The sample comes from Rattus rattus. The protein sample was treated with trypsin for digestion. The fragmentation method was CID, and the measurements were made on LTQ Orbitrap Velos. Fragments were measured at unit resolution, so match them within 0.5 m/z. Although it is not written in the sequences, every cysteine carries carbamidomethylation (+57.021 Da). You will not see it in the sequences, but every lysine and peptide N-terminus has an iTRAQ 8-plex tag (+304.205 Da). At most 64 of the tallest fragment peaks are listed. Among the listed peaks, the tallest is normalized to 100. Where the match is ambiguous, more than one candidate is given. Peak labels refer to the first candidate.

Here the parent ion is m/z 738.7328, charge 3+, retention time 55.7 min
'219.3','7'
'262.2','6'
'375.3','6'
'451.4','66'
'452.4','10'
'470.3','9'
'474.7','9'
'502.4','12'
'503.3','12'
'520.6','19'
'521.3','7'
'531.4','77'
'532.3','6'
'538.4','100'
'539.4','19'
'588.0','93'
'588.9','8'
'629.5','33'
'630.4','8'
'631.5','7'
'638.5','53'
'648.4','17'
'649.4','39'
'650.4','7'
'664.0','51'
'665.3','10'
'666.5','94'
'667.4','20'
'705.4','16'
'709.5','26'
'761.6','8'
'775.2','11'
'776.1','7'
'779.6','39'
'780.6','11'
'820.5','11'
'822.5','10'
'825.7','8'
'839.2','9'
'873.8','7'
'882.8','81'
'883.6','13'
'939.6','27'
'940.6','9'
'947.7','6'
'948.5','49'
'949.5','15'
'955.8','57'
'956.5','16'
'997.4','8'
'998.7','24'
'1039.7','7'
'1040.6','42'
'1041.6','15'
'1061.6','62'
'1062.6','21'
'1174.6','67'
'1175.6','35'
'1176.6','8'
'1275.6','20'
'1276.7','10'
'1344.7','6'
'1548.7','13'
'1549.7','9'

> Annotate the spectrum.
y1 451.4
y2 538.4
y3 666.5
y4 779.6
y5 939.6
y5^2 470.3
y6 1040.6
b4 705.4
b5 820.5
b6 948.5
b7 1061.6
b7^2 531.4
b8 1174.6
b8^2 588.0
b9 1275.6
b9^2 638.5
b11 1548.7
b11^2 775.2
b12^2 839.2
b13^2 882.8
y3-18 648.4
y3-17 649.4
y4-18 761.6
b9-18^2 629.5
b10-18^2 709.5
y1 iso1 452.4
y2 iso1 539.4
y3-17 iso1 650.4
y3 iso1 667.4
y4 iso1 780.6
y5 iso1 940.6
b6 iso1 949.5
y6 iso1 1041.6
b7 iso1 1062.6
b8 iso1 1175.6
b9 iso1 1276.7
b11 iso1 1549.7

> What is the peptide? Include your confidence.
GEDVDQLITCIQSK, probability 0.99

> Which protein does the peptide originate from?
Pyridoxal-dependent decarboxylase domain-containing protein 1 (Pdxdc1, A0A1W2Q6L1, Rattus norvegicus), residues 509 to 522.